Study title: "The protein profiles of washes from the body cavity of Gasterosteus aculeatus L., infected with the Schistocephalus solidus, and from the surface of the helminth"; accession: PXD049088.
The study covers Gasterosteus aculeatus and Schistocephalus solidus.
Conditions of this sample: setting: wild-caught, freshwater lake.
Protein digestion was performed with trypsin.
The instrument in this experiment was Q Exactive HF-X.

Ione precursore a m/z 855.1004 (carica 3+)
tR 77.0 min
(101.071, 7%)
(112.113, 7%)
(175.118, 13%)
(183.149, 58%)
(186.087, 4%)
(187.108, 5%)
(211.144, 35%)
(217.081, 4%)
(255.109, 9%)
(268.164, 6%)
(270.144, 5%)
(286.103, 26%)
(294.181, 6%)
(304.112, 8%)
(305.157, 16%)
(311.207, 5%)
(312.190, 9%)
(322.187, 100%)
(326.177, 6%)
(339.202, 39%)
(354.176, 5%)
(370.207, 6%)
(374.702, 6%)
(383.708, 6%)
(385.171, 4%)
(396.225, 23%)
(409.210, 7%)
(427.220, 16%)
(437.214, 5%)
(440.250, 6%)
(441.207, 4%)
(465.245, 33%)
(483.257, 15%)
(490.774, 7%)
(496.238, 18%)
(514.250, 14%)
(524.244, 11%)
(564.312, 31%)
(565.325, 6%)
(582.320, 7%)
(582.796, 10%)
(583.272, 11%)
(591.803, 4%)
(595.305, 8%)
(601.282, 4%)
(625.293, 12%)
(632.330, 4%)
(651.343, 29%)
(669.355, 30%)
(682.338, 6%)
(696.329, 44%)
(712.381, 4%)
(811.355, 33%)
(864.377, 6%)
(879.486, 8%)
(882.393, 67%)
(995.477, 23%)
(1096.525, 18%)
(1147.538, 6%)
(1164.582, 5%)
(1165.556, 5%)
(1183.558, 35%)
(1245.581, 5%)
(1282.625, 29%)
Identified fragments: y1 +R = 175.118 | y2 +F = 322.187 | y3 +D = 437.214 | y4 +S = 524.244 | y5 +T = 625.293 | y6 +A = 696.329 | y7 +D = 811.355 | y8 +A = 882.393 | y9 +I = 995.477 | y10 +T = 1096.525 | y11 +S = 1183.558 | y12 +V = 1282.625 | b2 +[Delta:H(2)C(2)]-AL = 211.144 | b3 +Q = 339.202 | b4 +G = 396.225 | b5 +S = 483.257 | b6 +V = 582.320 | b7 +S = 669.355 | b9 +PI = 879.486 | y2-NH3 = 305.157 | y8-H2O = 864.377 | y11-H2O^2+ = 583.272 | y13-H2O^2+ = 682.338 | b5-H2O = 465.245 | b6-H2O = 564.312 | b7-H2O = 651.343 | b12-H2O = 1164.582 | a2 = 183.149 | a3 = 311.207 | QG internal = 186.087 | SV internal = 187.108 | TD internal = 217.081 | TDS-H2O internal = 286.103 | PIT-H2O internal = 294.181 | TDS internal = 304.112 | PIT internal = 312.190 | PITD internal = 427.220 | PITDS internal = 514.250 | Imm-Q = 101.071
Best candidate: [Delta:H(2)C(2)]-ALQGSVSPITDSVVSTIADATSDFR 0.90
PTMs: an acetaldehyde adduct on the N-terminus | Theoretical neutral mass: 2562.2813 Da | Cleavages seen: 19 of 24 | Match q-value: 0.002 | Residues whose order the peaks leave open: A1-L2, P8-I9, T10-V13